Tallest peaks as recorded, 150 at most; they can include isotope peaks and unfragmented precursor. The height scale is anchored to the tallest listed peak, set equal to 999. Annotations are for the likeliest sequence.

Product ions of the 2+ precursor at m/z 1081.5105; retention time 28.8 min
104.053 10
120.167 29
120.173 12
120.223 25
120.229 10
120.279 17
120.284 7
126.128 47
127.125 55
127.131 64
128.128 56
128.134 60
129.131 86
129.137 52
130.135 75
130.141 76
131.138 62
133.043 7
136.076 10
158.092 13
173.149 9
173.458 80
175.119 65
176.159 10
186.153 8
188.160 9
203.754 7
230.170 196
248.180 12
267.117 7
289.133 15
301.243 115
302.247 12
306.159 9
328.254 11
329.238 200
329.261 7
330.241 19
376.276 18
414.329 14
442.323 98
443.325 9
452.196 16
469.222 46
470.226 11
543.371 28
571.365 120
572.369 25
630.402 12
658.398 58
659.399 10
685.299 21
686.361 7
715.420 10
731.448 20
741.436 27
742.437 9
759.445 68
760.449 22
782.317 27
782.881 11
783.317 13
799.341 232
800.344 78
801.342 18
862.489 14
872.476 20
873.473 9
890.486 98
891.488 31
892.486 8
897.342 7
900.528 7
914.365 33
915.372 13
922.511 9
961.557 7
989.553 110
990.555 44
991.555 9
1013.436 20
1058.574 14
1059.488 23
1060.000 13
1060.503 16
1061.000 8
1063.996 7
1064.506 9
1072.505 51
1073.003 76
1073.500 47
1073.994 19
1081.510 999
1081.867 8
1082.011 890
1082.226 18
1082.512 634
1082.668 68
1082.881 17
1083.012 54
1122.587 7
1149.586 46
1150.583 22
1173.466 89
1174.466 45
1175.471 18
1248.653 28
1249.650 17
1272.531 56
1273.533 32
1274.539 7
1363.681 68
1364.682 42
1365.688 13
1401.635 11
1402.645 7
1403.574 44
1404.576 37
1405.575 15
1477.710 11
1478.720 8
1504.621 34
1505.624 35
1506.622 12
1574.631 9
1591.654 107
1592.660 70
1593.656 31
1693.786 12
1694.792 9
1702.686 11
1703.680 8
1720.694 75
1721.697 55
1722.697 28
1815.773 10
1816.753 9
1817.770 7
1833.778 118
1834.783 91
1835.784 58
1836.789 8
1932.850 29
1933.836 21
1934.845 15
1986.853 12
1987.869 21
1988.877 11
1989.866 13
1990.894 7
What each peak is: immonium M (104.05), reporter (126.13), reporter (127.13), reporter (127.13), reporter (128.13), reporter (128.13), reporter (129.13), reporter (129.14), reporter (130.14), reporter (130.14), reporter (131.14), immonium C(cam) (133.04), immonium Y (136.08), y1-17 (158.09), y1 (175.12), whole tag (230.17), y2-17 (289.13), a1 (301.24), a1 13C (302.25), y2 (306.16), b1 (329.24), b1 13C (330.24), a2 (414.33), b2 (442.32), b2 13C (443.33), y3-17 (452.20), y3 (469.22), y3 13C (470.23), a3 (543.37), b3 (571.37), b3 13C (572.37), a4 (630.40), b4 (658.40), b4 13C (659.40), y5 (685.30), a5 (731.45), b5-18 (741.44), b5-18 13C (742.44), b5 (759.45), b5 13C (760.45), y6-17 (782.32), y6-17 13C (783.32), y6 (799.34), y6 13C (800.34), y6 13C2 (801.34), a6 (862.49), b6-18 (872.48), b6-18 13C (873.47), b6 (890.49), b6 13C (891.49), b6 13C2 (892.49), y7-17 (897.34), y7 (914.37), y7 13C (915.37), a7 (961.56), b7 (989.55), b7 13C (990.56), b7 13C2 (991.56), y8 (1013.44), precursor-18(2+) (1072.51), precursor-17(2+) (1073.00), precursor-17(2+) 13C (1073.50), precursor-17(2+) 13C2 (1073.99), precursor(2+) (1081.51), precursor(2+) 13C (1082.01), precursor(2+) 13C2 (1082.51), precursor(2+) 13C3 (1083.01), b8 (1149.59), b8 13C (1150.58), y9 (1173.47), y9 13C (1174.47), y9 13C2 (1175.47), b9 (1248.65), b9 13C (1249.65), y10 (1272.53), y10 13C (1273.53), y10 13C2 (1274.54), b10 (1363.68), b10 13C (1364.68), b10 13C2 (1365.69), y11 (1403.57), y11 13C (1404.58), y11 13C2 (1405.58), b11 (1477.71), b11 13C (1478.72), y12 (1504.62), y12 13C (1505.62), y12 13C2 (1506.62), y13-17 (1574.63), y13 (1591.65), y13 13C (1592.66), y13 13C2 (1593.66), b13 (1693.79), b13 13C (1694.79), y14-18 (1702.69), y14-18 13C (1703.68), y14 (1720.69), y14 13C (1721.70), y14 13C2 (1722.70), y15-18 (1815.77), y15-17 (1816.75), y15-17 13C (1817.77), y15 (1833.78), y15 13C (1834.78), y15 13C2 (1835.78), y15 13C3 (1836.79)
Putative IDs:
* (+229.16)-VLESTMVC(+57.02)VDNSEYMR - 0.99
PTMs: a TMT 6/10/11-plex tag on the N-terminus and carbamidomethylation on C8
Calculated monoisotopic mass: 2161.0057 Da
Mass error: +0.4 ppm
Matched intensity: 91%
Species: Homo sapiens
Neutral mass: 2161.006 Da
Stretches of unproven order: S12-E13

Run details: Species sampled: Homo sapiens. Recorded for this sample: material: sperm from semen; clinical group: normal. Digested with trypsin. Instrument used: Orbitrap Fusion. Fragmentation used: HCD.